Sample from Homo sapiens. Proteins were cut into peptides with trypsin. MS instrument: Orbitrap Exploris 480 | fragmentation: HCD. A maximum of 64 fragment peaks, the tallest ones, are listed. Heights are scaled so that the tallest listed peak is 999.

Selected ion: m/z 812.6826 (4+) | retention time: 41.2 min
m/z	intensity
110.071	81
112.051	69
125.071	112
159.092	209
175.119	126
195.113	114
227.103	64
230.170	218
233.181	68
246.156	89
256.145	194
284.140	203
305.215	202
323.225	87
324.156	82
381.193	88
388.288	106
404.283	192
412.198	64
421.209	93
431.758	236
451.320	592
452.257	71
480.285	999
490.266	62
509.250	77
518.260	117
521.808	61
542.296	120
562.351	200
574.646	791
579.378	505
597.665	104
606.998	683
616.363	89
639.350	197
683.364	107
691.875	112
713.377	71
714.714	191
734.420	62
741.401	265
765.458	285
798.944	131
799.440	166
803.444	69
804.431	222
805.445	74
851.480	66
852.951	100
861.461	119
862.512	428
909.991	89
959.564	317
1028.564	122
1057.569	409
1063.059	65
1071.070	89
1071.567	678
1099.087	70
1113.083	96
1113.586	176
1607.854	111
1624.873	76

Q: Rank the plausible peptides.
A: (+304.21)-VPDRGGRPNEIEPPPPEM(+15.99)PPWQK(+304.21)
Estimated probability: 0.99
Runners-up: nothing close

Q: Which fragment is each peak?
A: y5++ 480.285 | b13+++ 574.646 | b14+++ 606.998 | b17++ 1071.567 | y1 451.320 | y2 579.378 | y4 862.512 | y5 959.564 | y3 765.458 | y4++ 431.758 | b12-NH3++ 804.431 | immonium W 159.092 | PW internal 284.140 | intact tag 305.215 | y2-NH3 562.351 | b15+++ 639.350 | PW-CO internal 256.145 | b1 404.283 | b17+++ 714.714 | b12+++ 542.296 | b13++ 861.461 | PPPPE internal 518.260 | PP internal 195.113 | b10++ 691.875 | b12-NH3 1607.854 | b10-NH3++ 683.364 | b13-NH3++ 852.951 | EPPP internal 421.209 | b3 616.363 | b14++ 909.991 | PPW internal 381.193 | EPP internal 324.156 | PPWQ internal 509.250 | b12 1624.873 | b17-NH3++ 1063.059 | EP internal 227.103 | PWQ internal 412.198 | b7++ 521.808

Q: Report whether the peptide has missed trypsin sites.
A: The enzyme failed to cut after R4, giving a count of 1.

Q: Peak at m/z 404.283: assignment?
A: For m/z 404.283, the assignment is b1: the first residue (V), charge 1+.